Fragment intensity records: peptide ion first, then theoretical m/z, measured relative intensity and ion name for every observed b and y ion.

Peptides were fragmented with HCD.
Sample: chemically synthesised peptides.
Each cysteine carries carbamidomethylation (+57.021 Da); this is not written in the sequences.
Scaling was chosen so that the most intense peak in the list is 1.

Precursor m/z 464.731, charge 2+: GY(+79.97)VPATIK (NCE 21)
147.113 = 0.050 "y1+"; 260.197 = 0.030 "y2+"; 301.058 = 0.660 "b2+"; 361.245 = 0.040 "y3+";
400.127 = 0.490 "b3+"; 432.282 = 0.040 "y4+"; 529.334 = 1.000 "y5+"; 568.217 = 0.010 "b5+";
628.403 = 0.310 "y6+"; 669.264 = 0.020 "b6+"; 782.348 = 0.020 "b7+"

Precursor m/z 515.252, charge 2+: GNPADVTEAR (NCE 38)
172.072 = 0.170 "b2+"; 175.119 = 0.140 "y1+"; 246.156 = 0.380 "y2+"; 269.124 = 0.050 "b3+";
340.162 = 0.030 "b4+"; 375.199 = 0.080 "y3+"; 429.719 = 0.320 "y8++"; 476.246 = 0.400 "y4+";
575.315 = 0.550 "y5+"; 690.342 = 1.000 "y6+"; 761.379 = 0.800 "y7+"; 858.432 = 0.390 "y8+"

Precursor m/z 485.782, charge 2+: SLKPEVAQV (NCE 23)
118.086 = 0.260 "y1+"; 201.123 = 0.210 "b2+"; 246.145 = 0.270 "y2+"; 317.182 = 0.100 "y3+";
327.695 = 0.070 "b6++"; 329.218 = 0.070 "b3+"; 363.213 = 0.420 "b7++"; 427.243 = 0.370 "b8++";
555.314 = 0.120 "b5+"; 642.346 = 0.190 "y6+"; 654.382 = 0.800 "b6+"; 725.419 = 1.000 "b7+";
770.441 = 0.270 "y7+"; 853.478 = 0.550 "b8+"

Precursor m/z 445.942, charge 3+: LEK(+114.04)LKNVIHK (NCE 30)
147.113 = 0.340 "y1+"; 243.134 = 0.250 "b2+"; 248.666 = 0.020 "y4++"; 284.172 = 0.470 "y2+";
305.687 = 0.060 "y5++"; 369.735 = 0.070 "y6++"; 397.256 = 0.200 "y3+"; 420.751 = 0.080 "b6++";
426.277 = 0.080 "y7++"; 470.285 = 0.030 "b7++"; 485.272 = 0.160 "b3+"; 496.324 = 0.170 "y4+";
547.346 = 0.770 "y8++"; 595.356 = 0.080 "b9++"; 598.356 = 0.150 "b4+"; 610.367 = 0.360 "y5+";
611.867 = 1.000 "y9++"; 738.462 = 0.150 "y6+"; 840.494 = 0.020 "b6+"; 851.546 = 0.110 "y7+";
939.562 = 0.140 "b7+"; 1052.646 = 0.040 "b8+"

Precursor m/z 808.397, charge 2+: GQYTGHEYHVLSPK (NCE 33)
147.113 = 0.180 "y1+"; 186.087 = 0.530 "b2+"; 244.166 = 1.000 "y2+"; 331.198 = 0.590 "y3+";
349.151 = 0.120 "b3+"; 444.282 = 0.170 "y4+"; 450.198 = 0.050 "b4+"; 507.220 = 0.030 "b5+";
537.225 = 0.240 "b9++"; 543.350 = 0.120 "y5+"; 555.291 = 0.130 "y9++"; 583.801 = 0.110 "y10++";
586.760 = 0.140 "b10++"; 634.325 = 0.210 "y11++"; 643.302 = 0.070 "b11++"; 644.279 = 0.120 "b6+";
680.409 = 0.130 "y6+"; 686.818 = 0.090 "b12++"; 715.857 = 0.270 "y12++"; 735.344 = 0.030 "b13++";
773.321 = 0.150 "b7+"; 779.886 = 0.020 "y13++"; 843.472 = 0.170 "y7+"; 936.385 = 0.130 "b8+";
972.515 = 0.160 "y8+"; 1073.443 = 0.200 "b9+"; 1109.574 = 0.140 "y9+"; 1166.595 = 0.240 "y10+";
1172.512 = 0.210 "b10+"; 1267.643 = 0.180 "y11+"; 1285.596 = 0.240 "b11+"; 1372.628 = 0.170 "b12+";
1430.706 = 0.100 "y12+"

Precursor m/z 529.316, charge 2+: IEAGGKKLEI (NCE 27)
132.102 = 0.050 "y1+"; 243.134 = 0.990 "b2+"; 261.145 = 0.030 "y2+"; 314.171 = 0.130 "b3+";
342.706 = 0.010 "b7++"; 371.193 = 0.010 "b4+"; 372.734 = 0.030 "y7++"; 399.248 = 0.030 "b8++";
408.253 = 0.820 "y8++"; 463.769 = 0.430 "b9++"; 472.774 = 0.990 "y9++"; 502.324 = 0.070 "y4+";
630.419 = 0.030 "y5+"; 684.404 = 0.320 "b7+"; 687.440 = 0.060 "y6+"; 744.461 = 0.280 "y7+";
797.488 = 0.180 "b8+"; 815.499 = 1.000 "y8+"; 926.531 = 0.100 "b9+"; 944.541 = 0.250 "y9+"